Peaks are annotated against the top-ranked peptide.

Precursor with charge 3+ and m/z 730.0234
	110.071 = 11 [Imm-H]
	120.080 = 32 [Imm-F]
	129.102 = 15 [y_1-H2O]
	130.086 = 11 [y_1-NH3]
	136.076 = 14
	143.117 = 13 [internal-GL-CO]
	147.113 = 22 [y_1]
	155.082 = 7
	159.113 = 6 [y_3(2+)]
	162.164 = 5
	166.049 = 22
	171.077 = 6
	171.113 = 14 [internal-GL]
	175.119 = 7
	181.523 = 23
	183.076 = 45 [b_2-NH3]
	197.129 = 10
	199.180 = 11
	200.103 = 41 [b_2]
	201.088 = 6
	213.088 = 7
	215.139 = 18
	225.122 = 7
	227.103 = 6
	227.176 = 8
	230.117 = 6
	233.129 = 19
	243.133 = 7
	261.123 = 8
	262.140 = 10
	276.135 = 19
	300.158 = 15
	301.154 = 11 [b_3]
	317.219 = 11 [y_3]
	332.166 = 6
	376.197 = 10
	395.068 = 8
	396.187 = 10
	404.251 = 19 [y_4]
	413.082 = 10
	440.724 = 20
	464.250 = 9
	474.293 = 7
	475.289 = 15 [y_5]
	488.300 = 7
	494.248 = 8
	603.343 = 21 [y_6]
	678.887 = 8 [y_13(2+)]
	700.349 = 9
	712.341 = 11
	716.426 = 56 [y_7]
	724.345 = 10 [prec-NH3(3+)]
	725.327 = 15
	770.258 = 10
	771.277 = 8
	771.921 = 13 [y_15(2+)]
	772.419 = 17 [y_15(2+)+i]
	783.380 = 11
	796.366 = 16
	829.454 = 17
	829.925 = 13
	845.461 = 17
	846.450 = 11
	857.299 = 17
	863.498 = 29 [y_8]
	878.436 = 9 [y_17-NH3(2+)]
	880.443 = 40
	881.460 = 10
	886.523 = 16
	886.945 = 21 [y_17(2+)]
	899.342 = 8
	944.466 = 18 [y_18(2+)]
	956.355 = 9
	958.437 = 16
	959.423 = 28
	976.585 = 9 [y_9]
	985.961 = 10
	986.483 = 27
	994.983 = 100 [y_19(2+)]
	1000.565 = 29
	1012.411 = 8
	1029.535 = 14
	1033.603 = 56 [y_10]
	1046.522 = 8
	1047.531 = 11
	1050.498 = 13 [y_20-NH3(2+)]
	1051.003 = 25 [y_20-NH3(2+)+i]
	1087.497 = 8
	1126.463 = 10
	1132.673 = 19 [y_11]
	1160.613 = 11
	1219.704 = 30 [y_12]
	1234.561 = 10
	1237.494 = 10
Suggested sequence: AQTDDDGEHSVGLFLQASGIK (almost certain)
Modifications: none
Chemical formula: C93H146N26O35
Error: +1.8 ppm
Explained intensity: 48%
Bond coverage: 16 of 20
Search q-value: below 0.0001
Species: Pisum sativum

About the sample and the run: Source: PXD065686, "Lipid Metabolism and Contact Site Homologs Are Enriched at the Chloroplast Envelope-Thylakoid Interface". Sample organism: Lathyrus oleraceus. Sample conditions: material: chloroplast membrane fraction; extract: sucrose gradient membrane fraction, in-gel tryptic digest. Cleavage enzyme: trypsin. Acquisition was done on Orbitrap Eclipse.